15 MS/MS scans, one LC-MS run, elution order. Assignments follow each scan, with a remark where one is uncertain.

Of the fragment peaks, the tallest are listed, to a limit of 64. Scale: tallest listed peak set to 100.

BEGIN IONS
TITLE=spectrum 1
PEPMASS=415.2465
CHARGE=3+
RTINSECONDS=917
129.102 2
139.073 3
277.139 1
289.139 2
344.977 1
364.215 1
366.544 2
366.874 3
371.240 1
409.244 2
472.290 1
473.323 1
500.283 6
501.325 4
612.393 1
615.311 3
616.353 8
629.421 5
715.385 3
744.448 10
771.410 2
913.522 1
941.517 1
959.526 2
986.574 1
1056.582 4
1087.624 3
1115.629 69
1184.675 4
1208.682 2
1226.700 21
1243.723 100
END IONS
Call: RTLEDRGIRK
Certainty: highly likely
Next best: nothing close
Peaks accounted for:
m/z 473.323: y4
m/z 629.421: y5
m/z 744.448: y6
m/z 986.574: y8
m/z 1087.624: y9
m/z 371.240: b3
m/z 500.283: b4
m/z 615.311: b5
m/z 771.410: b6
m/z 941.517: b8
m/z 129.102: y1-H2O
m/z 612.393: y5-NH3
m/z 364.215: y6-NH3(2+)
m/z 472.290: a4
m/z 913.522: a8
m/z 409.244: prec-H2O(3+)
m/z 1243.723: prec

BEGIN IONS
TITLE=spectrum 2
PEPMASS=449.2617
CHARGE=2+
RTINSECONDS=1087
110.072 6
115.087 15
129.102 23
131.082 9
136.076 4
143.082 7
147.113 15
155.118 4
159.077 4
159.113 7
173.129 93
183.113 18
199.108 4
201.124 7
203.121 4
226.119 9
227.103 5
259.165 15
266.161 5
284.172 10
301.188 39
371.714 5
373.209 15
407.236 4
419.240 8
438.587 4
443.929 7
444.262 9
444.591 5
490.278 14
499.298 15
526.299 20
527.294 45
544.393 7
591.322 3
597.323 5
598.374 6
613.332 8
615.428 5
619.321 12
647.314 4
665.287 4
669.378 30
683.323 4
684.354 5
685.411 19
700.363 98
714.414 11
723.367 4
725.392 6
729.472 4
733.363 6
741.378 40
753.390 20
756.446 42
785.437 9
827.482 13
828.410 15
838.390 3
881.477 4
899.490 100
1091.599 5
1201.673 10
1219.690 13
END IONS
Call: AAASTLVHK
Certainty: about even
Next best: KDKIEHK [less likely]
More than one sequence is compatible with the scan.
Peaks accounted for for the leading candidate:
m/z 147.113: y1
m/z 284.172: y2
m/z 143.082: b2
m/z 129.102: y1-H2O
m/z 266.161: y2-H2O
m/z 115.087: a2
m/z 110.072: imm. H
Looks chimeric with: ASGSTTFTK (2+), giving b2 159.077, y5 597.323, y6 684.354, y7 741.378, y8 828.410

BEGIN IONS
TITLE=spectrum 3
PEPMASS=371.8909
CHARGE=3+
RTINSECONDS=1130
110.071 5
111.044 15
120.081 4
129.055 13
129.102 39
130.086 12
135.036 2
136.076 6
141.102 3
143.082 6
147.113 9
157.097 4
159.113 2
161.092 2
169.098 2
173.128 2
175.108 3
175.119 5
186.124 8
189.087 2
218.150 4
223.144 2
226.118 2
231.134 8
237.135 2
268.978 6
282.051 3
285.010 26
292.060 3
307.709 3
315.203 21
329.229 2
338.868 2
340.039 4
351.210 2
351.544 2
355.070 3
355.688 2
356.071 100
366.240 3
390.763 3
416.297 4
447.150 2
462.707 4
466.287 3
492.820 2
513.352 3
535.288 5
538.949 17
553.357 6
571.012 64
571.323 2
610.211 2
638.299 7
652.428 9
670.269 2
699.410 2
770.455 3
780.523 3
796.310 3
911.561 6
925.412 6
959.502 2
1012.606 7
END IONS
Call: TTMKVHIKR
Certainty: highly likely
Next best: nothing close
Peaks accounted for:
m/z 175.119: y1
m/z 416.297: y3
m/z 553.357: y4
m/z 652.428: y5
m/z 780.523: y6
m/z 390.763: y6(2+)
m/z 911.561: y7
m/z 1012.606: y8
m/z 175.108: a2
m/z 110.071: imm. H

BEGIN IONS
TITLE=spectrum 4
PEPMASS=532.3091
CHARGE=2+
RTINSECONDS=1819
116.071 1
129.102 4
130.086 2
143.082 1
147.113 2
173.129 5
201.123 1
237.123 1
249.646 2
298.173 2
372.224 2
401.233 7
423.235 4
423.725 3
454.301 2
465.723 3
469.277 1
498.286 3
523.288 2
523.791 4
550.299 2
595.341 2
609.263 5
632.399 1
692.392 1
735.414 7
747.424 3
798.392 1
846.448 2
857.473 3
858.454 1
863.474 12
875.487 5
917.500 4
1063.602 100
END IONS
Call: RLMPPPPQK
Certainty: highly likely
Next best: nothing close
Peaks accounted for:
m/z 147.113: y1
m/z 372.224: y3
m/z 469.277: y4
m/z 401.233: b3
m/z 498.286: b4
m/z 249.646: b4(2+)
m/z 595.341: b5
m/z 298.173: b5(2+)
m/z 692.392: b6
m/z 917.500: b8
m/z 129.102: y1-H2O
m/z 130.086: y1-NH3
m/z 523.791: prec-NH3(2+)
m/z 1063.602: prec

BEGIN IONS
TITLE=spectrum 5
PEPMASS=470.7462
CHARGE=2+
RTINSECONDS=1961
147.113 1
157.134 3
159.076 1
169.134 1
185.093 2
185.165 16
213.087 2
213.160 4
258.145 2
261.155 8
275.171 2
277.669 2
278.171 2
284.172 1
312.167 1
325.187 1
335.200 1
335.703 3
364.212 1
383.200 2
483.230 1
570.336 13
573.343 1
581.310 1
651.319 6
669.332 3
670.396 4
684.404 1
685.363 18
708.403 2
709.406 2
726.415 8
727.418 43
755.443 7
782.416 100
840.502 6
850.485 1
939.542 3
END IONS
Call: SAPDNRPAL
Certainty: highly likely
Next best: nothing close
Peaks accounted for:
m/z 570.336: y5
m/z 685.363: y6
m/z 782.416: y7
m/z 159.076: b2
m/z 383.200: y7-NH3(2+)
m/z 185.093: internal PD-CO
m/z 213.087: internal PD
m/z 483.230: internal PDNR
m/z 651.319: internal PDNRPA

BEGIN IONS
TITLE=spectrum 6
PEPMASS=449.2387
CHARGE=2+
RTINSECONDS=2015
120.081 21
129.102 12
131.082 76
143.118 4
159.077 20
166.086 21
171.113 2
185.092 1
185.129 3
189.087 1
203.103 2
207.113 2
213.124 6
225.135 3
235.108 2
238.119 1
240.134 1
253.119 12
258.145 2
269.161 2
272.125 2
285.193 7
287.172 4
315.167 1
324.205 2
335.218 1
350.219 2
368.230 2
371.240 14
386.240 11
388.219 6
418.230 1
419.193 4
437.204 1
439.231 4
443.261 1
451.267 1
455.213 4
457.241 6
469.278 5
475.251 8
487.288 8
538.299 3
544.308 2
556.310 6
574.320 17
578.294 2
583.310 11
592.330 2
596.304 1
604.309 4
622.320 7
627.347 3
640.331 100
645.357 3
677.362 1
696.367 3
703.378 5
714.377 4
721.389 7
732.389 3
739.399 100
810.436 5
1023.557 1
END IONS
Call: SAVGKTTSF
Certainty: almost certain
Next best: nothing close
Peaks accounted for:
m/z 166.086: y1
m/z 253.119: y2
m/z 455.213: y4
m/z 583.310: y5
m/z 640.331: y6
m/z 739.399: y7
m/z 810.436: y8
m/z 159.077: b2
m/z 258.145: b3
m/z 315.167: b4
m/z 443.261: b5
m/z 544.308: b6
m/z 645.357: b7
m/z 732.389: b8
m/z 235.108: y2-H2O
m/z 437.204: y4-H2O
m/z 622.320: y6-H2O
m/z 721.389: y7-H2O
m/z 240.134: b3-H2O
m/z 627.347: b7-H2O
m/z 714.377: b8-H2O
m/z 131.082: a2
m/z 287.172: a4
m/z 143.118: internal AV-CO
m/z 171.113: internal AV
m/z 185.092: internal TT-H2O
m/z 189.087: internal TS
m/z 203.103: internal TT
m/z 285.193: internal VGK
m/z 386.240: internal VGKT
m/z 388.219: internal GKTT
m/z 418.230: internal KTTS
m/z 120.081: imm. F

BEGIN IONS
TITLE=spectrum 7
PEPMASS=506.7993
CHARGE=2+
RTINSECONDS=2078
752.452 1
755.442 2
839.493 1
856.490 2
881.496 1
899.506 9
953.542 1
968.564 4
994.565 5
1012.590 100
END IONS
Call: RTIRGPAEL
Certainty: more likely than not
Next best: RTPAAVREL [less likely]
More than one sequence is compatible with the scan.
Peaks accounted for for the leading candidate:
m/z 755.442: y7
m/z 856.490: y8
m/z 752.452: b7
m/z 881.496: b8
m/z 1012.590: prec

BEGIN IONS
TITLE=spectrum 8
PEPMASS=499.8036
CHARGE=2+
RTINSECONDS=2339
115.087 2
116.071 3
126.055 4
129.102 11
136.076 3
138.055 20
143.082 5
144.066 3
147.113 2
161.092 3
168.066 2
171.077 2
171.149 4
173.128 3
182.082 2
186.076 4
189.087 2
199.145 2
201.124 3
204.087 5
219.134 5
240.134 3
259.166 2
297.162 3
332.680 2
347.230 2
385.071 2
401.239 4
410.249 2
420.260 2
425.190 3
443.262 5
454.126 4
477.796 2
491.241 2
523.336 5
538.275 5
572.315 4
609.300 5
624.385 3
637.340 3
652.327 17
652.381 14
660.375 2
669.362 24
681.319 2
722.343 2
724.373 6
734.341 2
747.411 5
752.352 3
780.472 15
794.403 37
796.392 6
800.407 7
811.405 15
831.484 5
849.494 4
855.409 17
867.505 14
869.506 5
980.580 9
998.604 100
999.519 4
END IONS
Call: RPVGIEKSL
Certainty: highly likely
Next best: nothing close
Peaks accounted for:
m/z 219.134: y2
m/z 347.230: y3
m/z 410.249: b4
m/z 523.336: b5
m/z 652.381: b6
m/z 780.472: b7
m/z 867.505: b8
m/z 201.124: y2-H2O
m/z 849.494: b8-H2O
m/z 624.385: a6
m/z 998.604: prec

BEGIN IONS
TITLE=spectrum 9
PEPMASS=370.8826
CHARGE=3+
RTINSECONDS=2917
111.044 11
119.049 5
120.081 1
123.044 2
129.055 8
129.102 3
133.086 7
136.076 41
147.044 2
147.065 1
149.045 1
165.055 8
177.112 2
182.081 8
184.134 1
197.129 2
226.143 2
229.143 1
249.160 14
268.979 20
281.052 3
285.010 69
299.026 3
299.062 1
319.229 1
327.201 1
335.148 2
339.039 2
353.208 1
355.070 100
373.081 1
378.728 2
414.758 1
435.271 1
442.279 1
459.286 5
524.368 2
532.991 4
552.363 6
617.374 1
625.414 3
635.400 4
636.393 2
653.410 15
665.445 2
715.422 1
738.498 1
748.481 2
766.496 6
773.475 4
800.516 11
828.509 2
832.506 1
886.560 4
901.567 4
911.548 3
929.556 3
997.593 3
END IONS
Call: PVRAKITYY
Certainty: more likely than not
Next best: nothing close
Peaks accounted for:
m/z 182.081: y1
m/z 197.129: b2
m/z 552.363: b5
m/z 665.445: b6
m/z 766.496: b7
m/z 929.556: b8
m/z 748.481: b7-H2O
m/z 911.548: b8-H2O
m/z 524.368: a5
m/z 738.498: a7
m/z 901.567: a8
m/z 136.076: imm. Y

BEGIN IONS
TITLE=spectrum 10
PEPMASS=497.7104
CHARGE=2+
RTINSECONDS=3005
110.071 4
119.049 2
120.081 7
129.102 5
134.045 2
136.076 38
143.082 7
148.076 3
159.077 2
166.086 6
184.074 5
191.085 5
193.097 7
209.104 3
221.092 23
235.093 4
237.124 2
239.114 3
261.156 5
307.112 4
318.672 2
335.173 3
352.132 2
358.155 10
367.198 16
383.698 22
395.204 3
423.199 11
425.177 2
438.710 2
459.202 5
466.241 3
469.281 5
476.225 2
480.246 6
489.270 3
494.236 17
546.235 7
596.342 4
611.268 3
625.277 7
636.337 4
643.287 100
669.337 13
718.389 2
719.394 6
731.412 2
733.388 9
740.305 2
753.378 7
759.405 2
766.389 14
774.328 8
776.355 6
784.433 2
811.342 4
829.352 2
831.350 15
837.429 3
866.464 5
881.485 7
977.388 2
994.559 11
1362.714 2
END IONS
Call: YGMPSTHAM
Certainty: almost certain
Next best: nothing close
Peaks accounted for:
m/z 358.155: y3
m/z 459.202: y4
m/z 546.235: y5
m/z 643.287: y6
m/z 831.350: y8
m/z 221.092: b2
m/z 352.132: b3
m/z 774.328: b7
m/z 625.277: y6-H2O
m/z 193.097: a2
m/z 209.104: internal HA
m/z 239.114: internal TH
m/z 423.199: internal PSTH
m/z 494.236: internal PSTHA
m/z 110.071: imm. H
m/z 136.076: imm. Y

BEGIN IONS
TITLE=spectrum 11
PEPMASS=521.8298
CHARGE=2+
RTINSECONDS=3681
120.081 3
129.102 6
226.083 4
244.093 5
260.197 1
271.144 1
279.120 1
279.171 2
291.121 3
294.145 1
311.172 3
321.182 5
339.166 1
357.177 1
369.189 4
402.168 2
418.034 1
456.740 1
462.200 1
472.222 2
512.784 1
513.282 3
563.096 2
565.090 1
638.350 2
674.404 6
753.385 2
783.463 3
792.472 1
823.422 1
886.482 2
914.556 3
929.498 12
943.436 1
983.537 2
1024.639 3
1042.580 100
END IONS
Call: KPTEILTKL
Certainty: about even
Next best: nothing close
Peaks accounted for:
m/z 260.197: y2
m/z 914.556: y8
m/z 783.463: b7

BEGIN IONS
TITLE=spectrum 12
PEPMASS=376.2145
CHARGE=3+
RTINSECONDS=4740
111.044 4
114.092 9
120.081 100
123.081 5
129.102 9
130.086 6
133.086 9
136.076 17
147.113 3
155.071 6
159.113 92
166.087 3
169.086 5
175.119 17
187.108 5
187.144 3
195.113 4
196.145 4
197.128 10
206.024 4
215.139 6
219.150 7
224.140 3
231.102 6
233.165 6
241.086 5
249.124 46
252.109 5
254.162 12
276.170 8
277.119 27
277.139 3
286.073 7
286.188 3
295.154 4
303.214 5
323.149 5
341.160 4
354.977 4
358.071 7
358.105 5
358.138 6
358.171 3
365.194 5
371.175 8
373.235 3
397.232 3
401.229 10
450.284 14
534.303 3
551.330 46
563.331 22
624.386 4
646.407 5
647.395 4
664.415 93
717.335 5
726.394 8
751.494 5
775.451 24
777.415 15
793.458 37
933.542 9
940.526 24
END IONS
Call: SVFELTFKR
Certainty: almost certain
Next best: nothing close
Peaks accounted for:
m/z 175.119: y1
m/z 303.214: y2
m/z 450.284: y3
m/z 551.330: y4
m/z 276.170: y4(2+)
m/z 664.415: y5
m/z 793.458: y6
m/z 397.232: y6(2+)
m/z 940.526: y7
m/z 187.108: b2
m/z 286.188: y2-NH3
m/z 534.303: y4-NH3
m/z 646.407: y5-H2O
m/z 775.451: y6-H2O
m/z 159.113: a2
m/z 187.144: internal LT-CO
m/z 197.128: internal LT-H2O
m/z 215.139: internal LT
m/z 249.124: internal TF
m/z 277.119: internal FE
m/z 120.081: imm. F

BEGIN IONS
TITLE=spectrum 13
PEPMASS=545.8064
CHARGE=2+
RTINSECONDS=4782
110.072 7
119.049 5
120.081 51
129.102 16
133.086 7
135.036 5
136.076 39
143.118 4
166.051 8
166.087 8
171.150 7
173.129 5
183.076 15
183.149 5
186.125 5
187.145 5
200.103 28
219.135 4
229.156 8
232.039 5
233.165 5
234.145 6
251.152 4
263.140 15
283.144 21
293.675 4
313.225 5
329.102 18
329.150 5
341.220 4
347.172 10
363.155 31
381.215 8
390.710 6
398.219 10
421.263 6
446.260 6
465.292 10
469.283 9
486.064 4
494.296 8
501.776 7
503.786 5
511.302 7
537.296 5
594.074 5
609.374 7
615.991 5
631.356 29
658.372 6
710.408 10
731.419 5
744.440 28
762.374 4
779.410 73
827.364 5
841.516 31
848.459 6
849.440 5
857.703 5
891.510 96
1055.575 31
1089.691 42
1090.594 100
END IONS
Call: AQFIHLFSK
Certainty: almost certain
Next best: nothing close
Peaks accounted for:
m/z 234.145: y2
m/z 381.215: y3
m/z 494.296: y4
m/z 631.356: y5
m/z 744.440: y6
m/z 891.510: y7
m/z 446.260: y7(2+)
m/z 200.103: b2
m/z 347.172: b3
m/z 710.408: b6
m/z 129.102: y1-H2O
m/z 501.776: y8-NH3(2+)
m/z 183.076: b2-NH3
m/z 537.296: prec-NH3(2+)
m/z 398.219: internal FIH
m/z 511.302: internal FIHL
m/z 110.072: imm. H
m/z 120.081: imm. F

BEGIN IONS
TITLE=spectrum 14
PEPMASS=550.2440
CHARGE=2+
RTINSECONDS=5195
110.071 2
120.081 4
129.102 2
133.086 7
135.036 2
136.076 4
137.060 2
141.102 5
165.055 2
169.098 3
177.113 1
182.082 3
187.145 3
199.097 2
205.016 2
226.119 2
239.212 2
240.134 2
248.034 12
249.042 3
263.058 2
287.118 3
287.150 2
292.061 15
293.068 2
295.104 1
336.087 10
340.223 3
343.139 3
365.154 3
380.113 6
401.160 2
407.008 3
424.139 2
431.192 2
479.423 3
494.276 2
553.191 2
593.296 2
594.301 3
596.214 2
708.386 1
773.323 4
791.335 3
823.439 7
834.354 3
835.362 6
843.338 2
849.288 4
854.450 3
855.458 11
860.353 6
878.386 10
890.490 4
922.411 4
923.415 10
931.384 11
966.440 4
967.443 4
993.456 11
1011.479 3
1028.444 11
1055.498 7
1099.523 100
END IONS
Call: APASWWNHM
Certainty: highly likely
Next best: nothing close
Peaks accounted for:
m/z 287.118: y2
m/z 401.160: y3
m/z 773.323: y5
m/z 860.353: y6
m/z 931.384: y7
m/z 1028.444: y8
m/z 169.098: b2
m/z 240.134: b3
m/z 141.102: a2
m/z 110.071: imm. H

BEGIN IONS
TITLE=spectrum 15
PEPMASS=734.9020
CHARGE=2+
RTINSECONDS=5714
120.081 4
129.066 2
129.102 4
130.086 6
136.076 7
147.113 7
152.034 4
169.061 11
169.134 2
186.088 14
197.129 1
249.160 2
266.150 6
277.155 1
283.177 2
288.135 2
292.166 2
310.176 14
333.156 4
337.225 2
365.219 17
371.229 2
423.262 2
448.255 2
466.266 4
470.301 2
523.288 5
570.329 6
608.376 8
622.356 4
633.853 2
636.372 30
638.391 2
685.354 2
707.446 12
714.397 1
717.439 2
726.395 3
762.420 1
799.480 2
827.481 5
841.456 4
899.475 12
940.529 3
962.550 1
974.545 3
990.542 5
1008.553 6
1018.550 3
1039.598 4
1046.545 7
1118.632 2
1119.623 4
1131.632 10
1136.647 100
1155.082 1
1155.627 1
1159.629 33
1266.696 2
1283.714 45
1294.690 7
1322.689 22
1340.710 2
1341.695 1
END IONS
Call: GQFPVVRDFLYK
Certainty: almost certain
Next best: nothing close
Peaks accounted for:
m/z 147.113: y1
m/z 310.176: y2
m/z 423.262: y3
m/z 570.329: y4
m/z 685.354: y5
m/z 841.456: y6
m/z 940.529: y7
m/z 1039.598: y8
m/z 1136.647: y9
m/z 1283.714: y10
m/z 186.088: b2
m/z 333.156: b3
m/z 899.475: b8
m/z 1046.545: b9
m/z 1159.629: b10
m/z 1322.689: b11
m/z 129.102: y1-H2O
m/z 130.086: y1-NH3
m/z 292.166: y2-H2O
m/z 1118.632: y9-H2O
m/z 1119.623: y9-NH3
m/z 1266.696: y10-NH3
m/z 633.853: y10-NH3(2+)
m/z 169.061: b2-NH3
m/z 1018.550: a9
m/z 1131.632: a10
m/z 1294.690: a11
m/z 726.395: prec-NH3(2+)
m/z 169.134: internal PV-CO
m/z 197.129: internal PV
m/z 249.160: internal LY-CO
m/z 277.155: internal LY
m/z 714.397: internal PVVRDF
m/z 120.081: imm. F
m/z 136.076: imm. Y

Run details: The sample was prepared from Homo sapiens. Sample details: material: primary tumor tissue (colon); clinical group: colorectal adenocarcinoma; extract: HLA class I peptides (W6/32 immunoprecipitation). The peptides went into the measurement without being digested by a protease. Instrument: Orbitrap Ascend.